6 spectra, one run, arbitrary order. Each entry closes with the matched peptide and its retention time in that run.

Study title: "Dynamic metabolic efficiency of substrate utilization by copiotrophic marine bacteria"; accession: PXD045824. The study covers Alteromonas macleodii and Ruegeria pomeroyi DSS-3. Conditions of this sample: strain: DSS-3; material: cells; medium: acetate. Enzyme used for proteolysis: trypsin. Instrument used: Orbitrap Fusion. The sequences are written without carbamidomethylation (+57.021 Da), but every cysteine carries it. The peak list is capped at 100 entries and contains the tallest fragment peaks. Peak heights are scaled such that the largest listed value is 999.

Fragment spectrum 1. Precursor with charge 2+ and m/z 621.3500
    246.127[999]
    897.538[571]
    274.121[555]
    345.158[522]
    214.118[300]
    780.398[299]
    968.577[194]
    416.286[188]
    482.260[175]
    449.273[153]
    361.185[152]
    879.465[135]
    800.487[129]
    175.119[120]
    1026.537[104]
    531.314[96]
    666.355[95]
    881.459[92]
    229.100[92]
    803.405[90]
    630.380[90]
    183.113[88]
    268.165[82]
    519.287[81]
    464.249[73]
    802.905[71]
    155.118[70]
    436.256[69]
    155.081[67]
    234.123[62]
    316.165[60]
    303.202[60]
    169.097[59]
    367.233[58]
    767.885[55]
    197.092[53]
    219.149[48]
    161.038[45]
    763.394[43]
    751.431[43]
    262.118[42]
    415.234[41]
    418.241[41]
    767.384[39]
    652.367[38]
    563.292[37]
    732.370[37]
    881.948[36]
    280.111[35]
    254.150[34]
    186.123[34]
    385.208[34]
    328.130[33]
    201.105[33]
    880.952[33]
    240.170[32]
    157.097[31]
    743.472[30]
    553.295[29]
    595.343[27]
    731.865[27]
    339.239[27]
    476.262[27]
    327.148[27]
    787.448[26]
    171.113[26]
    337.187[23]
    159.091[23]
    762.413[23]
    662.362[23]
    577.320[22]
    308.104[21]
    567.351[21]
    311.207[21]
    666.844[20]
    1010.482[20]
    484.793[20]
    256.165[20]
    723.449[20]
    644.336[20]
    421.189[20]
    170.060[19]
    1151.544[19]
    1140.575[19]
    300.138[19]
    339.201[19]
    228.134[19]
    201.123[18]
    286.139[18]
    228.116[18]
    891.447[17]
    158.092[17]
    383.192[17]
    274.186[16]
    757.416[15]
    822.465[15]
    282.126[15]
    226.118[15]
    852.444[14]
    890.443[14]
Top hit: CLAPGIVDIGVK
Estimated probability: 99%
What each peak is: internal-PG at 155.08 | internal-GV at 157.10 | internal-AP at 169.10 | internal-GI at 171.11 | internal-APG at 226.12 | a2 at 246.13 | internal-PGI at 268.17 | b2 at 274.12 | internal-DIG at 286.14 | y3 at 303.20 | b3-18 at 327.15 | internal-LAPG at 339.20 | b3 at 345.16 | internal-PGIV at 367.23 | internal-GIVD at 385.21 | y4 at 416.29 | y9^2 at 449.27 | internal-PGIVD at 482.26 | y10^2 at 484.79 | y5 at 531.31 | internal-PGIVDI at 595.34 | y6 at 630.38 | y7 at 743.47 | y8 at 800.49 | y9 at 897.54 | y10 at 968.58
Probably mixed in: VNFVNFTGSVR (2+, m/z 620.33): y1 at 175.12 | b2 at 214.12 | y2 at 274.19 | b3 at 361.19 | y4 at 418.24 | y5 at 519.29 | y6 at 666.36 | y7 at 780.40 | y8 at 879.47 | y9 at 1026.54 | y10 at 1140.58
RT: 93.4 min

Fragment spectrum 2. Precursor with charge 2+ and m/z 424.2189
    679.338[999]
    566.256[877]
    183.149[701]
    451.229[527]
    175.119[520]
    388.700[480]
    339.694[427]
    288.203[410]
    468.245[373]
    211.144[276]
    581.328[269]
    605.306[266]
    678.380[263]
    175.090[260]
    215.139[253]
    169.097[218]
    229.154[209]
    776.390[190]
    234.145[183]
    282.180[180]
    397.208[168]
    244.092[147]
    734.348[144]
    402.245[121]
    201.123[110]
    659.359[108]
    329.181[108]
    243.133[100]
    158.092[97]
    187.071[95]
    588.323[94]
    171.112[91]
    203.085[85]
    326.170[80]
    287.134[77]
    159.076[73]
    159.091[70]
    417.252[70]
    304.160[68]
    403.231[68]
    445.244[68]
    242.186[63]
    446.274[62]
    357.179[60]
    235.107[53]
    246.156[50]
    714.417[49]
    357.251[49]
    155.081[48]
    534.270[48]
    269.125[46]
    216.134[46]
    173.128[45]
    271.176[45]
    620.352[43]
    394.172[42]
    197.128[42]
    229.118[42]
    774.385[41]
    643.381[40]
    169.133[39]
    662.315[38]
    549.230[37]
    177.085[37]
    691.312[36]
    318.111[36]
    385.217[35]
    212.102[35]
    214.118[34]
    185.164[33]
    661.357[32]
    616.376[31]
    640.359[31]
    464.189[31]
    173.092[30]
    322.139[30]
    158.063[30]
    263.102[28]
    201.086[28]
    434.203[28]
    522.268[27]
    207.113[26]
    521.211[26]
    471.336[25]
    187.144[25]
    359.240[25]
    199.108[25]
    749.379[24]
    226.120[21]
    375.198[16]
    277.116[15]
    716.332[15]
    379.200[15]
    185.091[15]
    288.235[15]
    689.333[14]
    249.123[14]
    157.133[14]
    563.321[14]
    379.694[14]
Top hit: APLDFER
Estimated probability: 99%
What each peak is: y1-17 at 158.09 | b2 at 169.10 | y1 at 175.12 | b3 at 282.18 | y2-17 at 287.13 | y2 at 304.16 | internal-PLD at 326.17 | b4-18 at 379.20 | y6-18^2 at 379.69 | y6^2 at 388.70 | b4 at 397.21 | y3-17 at 434.20 | y3 at 451.23 | y4-17 at 549.23 | y4 at 566.26 | y5-17 at 662.32 | y5 at 679.34 | y6 at 776.39
RT: 65.6 min

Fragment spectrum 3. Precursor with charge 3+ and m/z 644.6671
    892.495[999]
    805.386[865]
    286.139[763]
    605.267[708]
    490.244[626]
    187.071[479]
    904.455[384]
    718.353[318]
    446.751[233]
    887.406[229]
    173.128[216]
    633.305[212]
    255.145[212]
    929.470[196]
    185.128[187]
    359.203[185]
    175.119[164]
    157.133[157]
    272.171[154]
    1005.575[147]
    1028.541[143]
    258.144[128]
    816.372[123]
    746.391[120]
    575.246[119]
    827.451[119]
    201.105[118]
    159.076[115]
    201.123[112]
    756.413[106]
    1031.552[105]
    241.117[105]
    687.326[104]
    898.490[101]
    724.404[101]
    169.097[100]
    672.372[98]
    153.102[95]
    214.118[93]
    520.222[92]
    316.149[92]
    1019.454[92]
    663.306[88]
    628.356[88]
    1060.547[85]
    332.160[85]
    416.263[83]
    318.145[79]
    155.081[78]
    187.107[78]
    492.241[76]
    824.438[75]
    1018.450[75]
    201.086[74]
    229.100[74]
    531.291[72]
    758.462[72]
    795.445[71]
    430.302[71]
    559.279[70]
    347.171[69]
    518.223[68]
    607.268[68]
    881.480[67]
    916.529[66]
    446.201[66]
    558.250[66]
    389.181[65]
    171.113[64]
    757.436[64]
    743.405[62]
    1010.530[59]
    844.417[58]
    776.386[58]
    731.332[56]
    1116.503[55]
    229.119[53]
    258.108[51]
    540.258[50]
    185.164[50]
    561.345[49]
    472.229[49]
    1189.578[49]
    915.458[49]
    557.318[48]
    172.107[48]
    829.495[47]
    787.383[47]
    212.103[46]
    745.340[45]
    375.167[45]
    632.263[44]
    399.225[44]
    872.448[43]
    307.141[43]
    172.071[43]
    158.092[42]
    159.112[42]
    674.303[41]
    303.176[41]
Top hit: LAIGPGYAEGVVSLDMSPR
Estimated probability: 99%
What each peak is: a2 at 157.13 | y1-17 at 158.09 | y1 at 175.12 | b2 at 185.13 | internal-GPG at 212.10 | y2-17 at 255.15 | internal-AEG at 258.11 | y2 at 272.17 | internal-EGV at 286.14 | internal-SLD at 316.15 | internal-PGY at 318.15 | y3 at 359.20 | internal-GPGY at 375.17 | internal-PGYA at 389.18 | y4-18 at 472.23 | y4 at 490.24 | internal-PGYAE at 518.22 | internal-PGYAEG at 575.25 | y5 at 605.27 | b7 at 672.37 | y6 at 718.35 | b8 at 743.41 | y7 at 805.39 | b9 at 872.45 | y8 at 904.46 | b10 at 929.47 | b11-18 at 1010.53 | b11 at 1028.54 | y10 at 1060.55 | y11 at 1189.58
Probably mixed in: GNPMAEFSMFR (2+, m/z 643.79): b2 at 172.07 | y4 at 540.26 | y5 at 687.33 | y6 at 816.37 | y7 at 887.41 | y8 at 1018.45
RT: 112.9 min

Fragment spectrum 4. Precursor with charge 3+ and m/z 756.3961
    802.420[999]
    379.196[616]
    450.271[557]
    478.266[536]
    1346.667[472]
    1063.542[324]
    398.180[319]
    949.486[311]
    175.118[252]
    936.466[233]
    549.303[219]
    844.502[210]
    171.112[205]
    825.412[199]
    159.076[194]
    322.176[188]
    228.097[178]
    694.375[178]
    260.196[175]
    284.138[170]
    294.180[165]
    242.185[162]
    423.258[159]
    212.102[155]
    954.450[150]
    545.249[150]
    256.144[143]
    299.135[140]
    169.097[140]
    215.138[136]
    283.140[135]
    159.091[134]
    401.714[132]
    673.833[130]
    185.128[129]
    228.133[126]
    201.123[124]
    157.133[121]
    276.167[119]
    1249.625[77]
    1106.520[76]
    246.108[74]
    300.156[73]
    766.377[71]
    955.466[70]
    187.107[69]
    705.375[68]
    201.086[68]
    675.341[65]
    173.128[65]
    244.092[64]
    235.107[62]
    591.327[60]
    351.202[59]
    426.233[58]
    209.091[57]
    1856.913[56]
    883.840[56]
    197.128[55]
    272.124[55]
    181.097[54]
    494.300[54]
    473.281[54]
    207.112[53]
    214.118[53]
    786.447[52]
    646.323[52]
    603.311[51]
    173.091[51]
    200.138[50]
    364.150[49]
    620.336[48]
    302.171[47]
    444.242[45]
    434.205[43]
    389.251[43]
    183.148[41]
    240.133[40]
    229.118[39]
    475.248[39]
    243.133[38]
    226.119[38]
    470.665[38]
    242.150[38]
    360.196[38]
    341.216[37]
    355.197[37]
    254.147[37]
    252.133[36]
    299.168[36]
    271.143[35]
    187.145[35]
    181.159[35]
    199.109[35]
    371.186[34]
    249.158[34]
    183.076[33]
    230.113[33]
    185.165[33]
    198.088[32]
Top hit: [-17.0265]-QPIGVAASITPWNFPNAMITR
Estimated probability: 90%
What each peak is: internal-AS at 159.08 | W immonium at 159.09 | internal-IG at 171.11 | internal-SI-28 at 173.13 | y1 at 175.12 | a2 at 181.10 | internal-IT-28 at 187.15 | internal-IT-18 at 197.13 | internal-TP at 199.11 | internal-SI at 201.12 | b2 at 209.09 | internal-PN at 212.10 | internal-IT at 215.14 | internal-GVA at 228.13 | internal-AAS at 230.11 | internal-VAA at 242.15 | y4-17^2 at 252.13 | internal-PW-28 at 256.14 | y2 at 276.17 | internal-PNA at 283.14 | internal-PW at 284.14 | a3 at 294.18 | internal-SIT at 302.17 | b3 at 322.18 | internal-IGVA at 341.22 | a4 at 351.20 | b4 at 379.20 | y3 at 389.25 | internal-PWN at 398.18 | y7^2 at 401.71 | a5 at 450.27 | y8^2 at 475.25 | b5 at 478.27 | internal-PWNF at 545.25 | b6 at 549.30 | y5 at 591.33 | b7-17 at 603.31 | b7 at 620.34 | y11^2 at 673.83 | y6 at 705.38 | y7 at 802.42 | y17-17^2 at 936.47 | y8 at 949.49 | y9 at 1063.54 | y10 at 1249.63 | y11 at 1346.67
RT: 139.1 min

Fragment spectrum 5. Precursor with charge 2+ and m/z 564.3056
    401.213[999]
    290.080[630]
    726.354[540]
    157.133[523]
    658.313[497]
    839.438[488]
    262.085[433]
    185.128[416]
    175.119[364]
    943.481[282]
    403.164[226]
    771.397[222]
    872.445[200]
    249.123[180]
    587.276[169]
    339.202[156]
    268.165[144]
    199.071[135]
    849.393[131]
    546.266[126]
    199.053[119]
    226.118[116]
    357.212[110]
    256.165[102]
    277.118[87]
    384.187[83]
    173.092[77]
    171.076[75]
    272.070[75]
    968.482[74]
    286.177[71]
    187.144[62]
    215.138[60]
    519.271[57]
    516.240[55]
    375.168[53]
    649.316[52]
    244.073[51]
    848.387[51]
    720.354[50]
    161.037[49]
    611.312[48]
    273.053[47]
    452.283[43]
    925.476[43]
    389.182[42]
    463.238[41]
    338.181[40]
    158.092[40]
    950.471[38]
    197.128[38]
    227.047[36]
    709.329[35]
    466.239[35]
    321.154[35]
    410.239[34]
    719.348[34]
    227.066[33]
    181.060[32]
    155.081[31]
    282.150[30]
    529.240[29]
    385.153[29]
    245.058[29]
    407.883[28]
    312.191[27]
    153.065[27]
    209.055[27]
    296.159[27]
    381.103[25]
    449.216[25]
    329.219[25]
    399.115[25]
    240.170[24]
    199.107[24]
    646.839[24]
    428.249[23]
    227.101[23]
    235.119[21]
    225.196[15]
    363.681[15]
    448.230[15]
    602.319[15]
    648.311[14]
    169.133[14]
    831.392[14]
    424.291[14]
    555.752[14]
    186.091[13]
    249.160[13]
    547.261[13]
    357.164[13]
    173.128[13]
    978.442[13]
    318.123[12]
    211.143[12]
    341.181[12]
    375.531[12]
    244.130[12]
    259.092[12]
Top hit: AIATLAADPER
Estimated probability: 99%
What each peak is: internal-AT-18 at 155.08 | a2 at 157.13 | y1-17 at 158.09 | internal-AT at 173.09 | y1 at 175.12 | b2 at 185.13 | internal-TL-28 at 187.14 | internal-TL-18 at 197.13 | internal-PE-28 at 199.11 | internal-TL at 215.14 | internal-PE at 227.10 | b3 at 256.17 | internal-IAT-18 at 268.17 | internal-IAT at 286.18 | a4 at 329.22 | b4-18 at 339.20 | b4 at 357.21 | y3-17 at 384.19 | y3 at 401.21 | b5-18 at 452.28 | y9-18^2 at 463.24 | y4 at 516.24 | y5 at 587.28 | y6 at 658.31 | y7 at 771.40 | y8 at 872.45 | y9-18 at 925.48 | y9 at 943.48
Probably mixed in: CEIYPQYR (2+, m/z 564.76): b2 at 290.08 | y2 at 338.18 | b3 at 403.16 | y3 at 466.24 | y5 at 726.35 | y6 at 839.44 | y7 at 968.48
RT: 61.7 min

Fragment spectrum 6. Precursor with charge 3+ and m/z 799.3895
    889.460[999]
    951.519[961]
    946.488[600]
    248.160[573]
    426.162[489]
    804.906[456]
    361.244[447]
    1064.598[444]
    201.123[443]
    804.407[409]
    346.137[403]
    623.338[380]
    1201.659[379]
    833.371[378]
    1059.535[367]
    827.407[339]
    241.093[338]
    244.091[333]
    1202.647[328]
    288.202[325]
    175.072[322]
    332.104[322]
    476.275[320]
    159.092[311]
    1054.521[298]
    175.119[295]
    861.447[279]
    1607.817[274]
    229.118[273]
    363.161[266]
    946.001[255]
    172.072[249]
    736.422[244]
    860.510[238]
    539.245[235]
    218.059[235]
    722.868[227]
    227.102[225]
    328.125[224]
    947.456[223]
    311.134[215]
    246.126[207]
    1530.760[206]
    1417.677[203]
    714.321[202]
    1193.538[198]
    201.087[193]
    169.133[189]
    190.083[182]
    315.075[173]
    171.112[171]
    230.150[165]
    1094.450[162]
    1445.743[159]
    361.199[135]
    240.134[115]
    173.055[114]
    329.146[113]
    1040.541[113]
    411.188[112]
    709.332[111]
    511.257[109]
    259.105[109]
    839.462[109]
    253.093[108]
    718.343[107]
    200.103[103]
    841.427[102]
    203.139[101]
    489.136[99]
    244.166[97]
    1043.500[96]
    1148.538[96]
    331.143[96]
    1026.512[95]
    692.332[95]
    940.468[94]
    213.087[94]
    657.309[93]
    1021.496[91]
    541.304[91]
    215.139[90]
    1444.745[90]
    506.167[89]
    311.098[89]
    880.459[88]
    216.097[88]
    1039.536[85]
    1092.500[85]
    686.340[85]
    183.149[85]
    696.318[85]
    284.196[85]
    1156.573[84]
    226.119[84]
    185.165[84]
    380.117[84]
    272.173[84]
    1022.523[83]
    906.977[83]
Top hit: SSNGCIGLYNEHISQLFDLTK
Estimated probability: 99%
What each peak is: b2 at 175.07 | y2-18 at 230.15 | internal-SNG-18 at 241.09 | y2 at 248.16 | internal-SNG at 259.11 | internal-IGL at 284.20 | b4-18 at 328.13 | internal-GCI at 331.14 | internal-NGC at 332.10 | b4 at 346.14 | y3 at 361.24 | y4 at 476.28 | b5-17 at 489.14 | b5 at 506.17 | y5 at 623.34 | b13-18^2 at 714.32 | y12^2 at 722.87 | y6 at 736.42 | y13^2 at 804.41 | y13^2+i at 804.91 | y15-18^2 at 880.46 | y15^2 at 889.46 | y16^2 at 946.00 | y8 at 951.52 | y18^2 at 1054.52 | y9 at 1064.60 | y10 at 1201.66 | y12 at 1444.75 | y13 at 1607.82
RT: 119.6 min